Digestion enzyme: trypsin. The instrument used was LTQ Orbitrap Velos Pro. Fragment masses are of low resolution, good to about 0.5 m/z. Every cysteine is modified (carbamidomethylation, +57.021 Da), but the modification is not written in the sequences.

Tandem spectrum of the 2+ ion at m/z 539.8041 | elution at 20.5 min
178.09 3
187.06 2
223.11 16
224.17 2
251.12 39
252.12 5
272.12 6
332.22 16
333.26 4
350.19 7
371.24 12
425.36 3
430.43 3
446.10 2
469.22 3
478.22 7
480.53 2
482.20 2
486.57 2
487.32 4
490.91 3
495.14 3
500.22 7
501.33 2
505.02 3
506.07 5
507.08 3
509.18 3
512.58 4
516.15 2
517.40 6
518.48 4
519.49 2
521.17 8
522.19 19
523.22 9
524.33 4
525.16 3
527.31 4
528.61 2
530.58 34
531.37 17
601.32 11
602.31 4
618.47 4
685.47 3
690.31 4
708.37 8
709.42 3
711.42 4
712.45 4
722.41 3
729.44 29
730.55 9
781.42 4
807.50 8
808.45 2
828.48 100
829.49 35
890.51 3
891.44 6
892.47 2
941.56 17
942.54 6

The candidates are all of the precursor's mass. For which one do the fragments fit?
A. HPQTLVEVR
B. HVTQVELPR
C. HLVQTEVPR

C. Matched b and y ion counts: 2 for A, 4 for B and 12 for C.

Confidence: 99%
Identified fragments: y7 (828.48), b2 (251.12), y7 isotope (829.49), prec-H2O 2+ (530.58), y6 (729.44), y8 (941.56), a2 (223.11), b3-H2O (332.22), y3 (371.24), y5 (601.32), y6 isotope (730.55), b7 (807.50), b6 (708.37), b3 (350.19), b4 (478.22), y4 (500.22), y2 (272.12), y8 isotope (942.54), y5 isotope (602.31), y6-NH3 (712.45), b6-H2O (690.31), y6-H2O (711.42), b6 isotope (709.42), y4 isotope (501.33), b7 isotope (808.45), y4-H2O (482.20)